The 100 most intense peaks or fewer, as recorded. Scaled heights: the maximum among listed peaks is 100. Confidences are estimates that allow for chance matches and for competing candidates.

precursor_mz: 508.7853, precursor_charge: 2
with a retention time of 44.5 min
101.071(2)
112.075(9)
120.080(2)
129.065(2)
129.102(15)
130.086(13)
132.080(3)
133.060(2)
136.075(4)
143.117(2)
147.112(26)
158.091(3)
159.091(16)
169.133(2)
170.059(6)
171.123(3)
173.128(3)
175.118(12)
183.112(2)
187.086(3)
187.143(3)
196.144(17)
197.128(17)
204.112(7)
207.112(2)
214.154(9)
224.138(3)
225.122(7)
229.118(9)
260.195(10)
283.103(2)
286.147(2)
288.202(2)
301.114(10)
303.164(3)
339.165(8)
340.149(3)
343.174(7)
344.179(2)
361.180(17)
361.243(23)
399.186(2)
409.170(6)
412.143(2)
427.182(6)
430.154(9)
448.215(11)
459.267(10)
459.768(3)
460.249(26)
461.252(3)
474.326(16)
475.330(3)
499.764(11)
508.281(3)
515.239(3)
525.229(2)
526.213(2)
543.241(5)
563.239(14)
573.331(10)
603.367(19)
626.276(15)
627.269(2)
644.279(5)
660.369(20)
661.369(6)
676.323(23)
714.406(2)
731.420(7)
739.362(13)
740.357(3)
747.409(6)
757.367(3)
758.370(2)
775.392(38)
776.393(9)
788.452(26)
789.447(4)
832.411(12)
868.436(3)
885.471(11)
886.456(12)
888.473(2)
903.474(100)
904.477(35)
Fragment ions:
ion	m/z
imm(Q)	101.071
y1-H2O	129.102
y1-NH3	130.086
y1	147.112
b2	229.118
y2	260.195
int(N[Deamidated]GQ)	301.114
int(EIT)	344.179
y3	361.243
int(N[Deamidated]GQE)	430.154
y4	474.326
y4 13C	475.330
a5	515.239
b5-H2O	525.229
b5-NH3	526.213
b5	543.241
y5	603.367
y6-NH3	714.406
y6	731.420
b7-H2O	739.362
b7	757.367
b7 13C	758.370
y7	788.452
y8-H2O	885.471
y8-NH3	886.456
y8	903.474
y8 13C	904.477
Assignment: LN[Deamidated]GQEITIK - 99%
Modified residues: deamidation on N2 | Formula: C44H77N11O16 | Calculated monoisotopic mass: 1015.5550 Da | Error: +1.1 ppm | Share of listed intensity explained: 46% | Bonds covered: 8 of 8 | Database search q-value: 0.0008 | From protein: Large ribosomal subunit protein uL6 (rplF, Q9KNZ9) | Residues: 19-27 | Organism: Vibrio cholerae | Measured neutral mass: 1015.556 Da | Order not shown by the fragments: none

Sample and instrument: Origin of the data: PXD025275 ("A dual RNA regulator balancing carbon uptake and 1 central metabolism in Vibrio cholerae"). Species sampled: Vibrio cholerae O1 biovar El Tor str. N16961. Experimental condition: material: cell lysate immunoprecipitate; genotype: wild type with SPA-tagged vcdP over-expression plasmid; treatment: anti-FLAG pull-down; medium: LB; time: mid-log phase. The protease used was trypsin. Instrument and fragmentation method: Q Exactive Plus, HCD.